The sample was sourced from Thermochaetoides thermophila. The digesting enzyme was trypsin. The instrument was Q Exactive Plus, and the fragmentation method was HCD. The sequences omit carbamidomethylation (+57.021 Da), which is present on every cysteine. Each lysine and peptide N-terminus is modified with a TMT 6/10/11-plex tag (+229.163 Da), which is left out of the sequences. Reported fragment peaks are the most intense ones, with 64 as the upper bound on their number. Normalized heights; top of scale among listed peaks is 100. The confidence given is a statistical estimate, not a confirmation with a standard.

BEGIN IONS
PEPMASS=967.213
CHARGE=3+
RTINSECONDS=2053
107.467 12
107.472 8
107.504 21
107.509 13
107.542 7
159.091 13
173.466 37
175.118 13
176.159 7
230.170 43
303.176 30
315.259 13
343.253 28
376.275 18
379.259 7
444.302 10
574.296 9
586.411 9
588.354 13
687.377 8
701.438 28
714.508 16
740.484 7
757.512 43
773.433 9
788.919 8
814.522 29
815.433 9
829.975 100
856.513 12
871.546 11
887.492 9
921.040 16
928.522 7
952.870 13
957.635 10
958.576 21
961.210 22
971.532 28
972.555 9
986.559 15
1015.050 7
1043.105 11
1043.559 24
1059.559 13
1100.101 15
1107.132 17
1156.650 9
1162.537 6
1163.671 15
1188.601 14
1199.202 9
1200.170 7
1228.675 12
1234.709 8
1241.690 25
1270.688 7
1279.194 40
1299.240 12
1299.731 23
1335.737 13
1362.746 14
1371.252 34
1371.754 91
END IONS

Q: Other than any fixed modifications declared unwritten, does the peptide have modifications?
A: Negative.

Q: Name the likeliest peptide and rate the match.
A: ITGSLIGSPADIKEMLQLAAEQR
Probability correct: 0.99
Other possibilities: none found

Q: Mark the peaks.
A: 175.118 (y1) | 230.170 (tag ion) | 303.176 (y2) | 315.259 (a1) | 343.253 (b1) | 444.302 (b2) | 574.296 (y5) | 588.354 (b4) | 687.377 (y6) | 701.438 (b5) | 773.433 (y11(2+)) | 814.522 (b6) | 815.433 (y7) | 829.975 (y12(2+)) | 856.513 (b13(2+)) | 871.546 (b7) | 887.492 (y13(2+)) | 921.040 (b14(2+)) | 928.522 (y8) | 958.576 (b8) | 961.210 (parent-H2O(3+)) | 971.532 (y15(2+)) | 986.559 (b15(2+)) | 1015.050 (y16(2+)) | 1043.105 (b16(2+)) | 1043.559 (y17(2+)) | 1059.559 (y9) | 1100.101 (y18(2+)) | 1107.132 (b17(2+)) | 1156.650 (y19(2+)) | 1163.671 (b18(2+)) | 1188.601 (y10) | 1199.202 (b19(2+)) | 1200.170 (y20(2+)) | 1228.675 (y21(2+)) | 1234.709 (b20(2+)) | 1241.690 (b11) | 1270.688 (y22-NH3(2+)) | 1279.194 (y22(2+)) | 1299.240 (b21(2+)) | 1299.731 (b21(2+) isotope)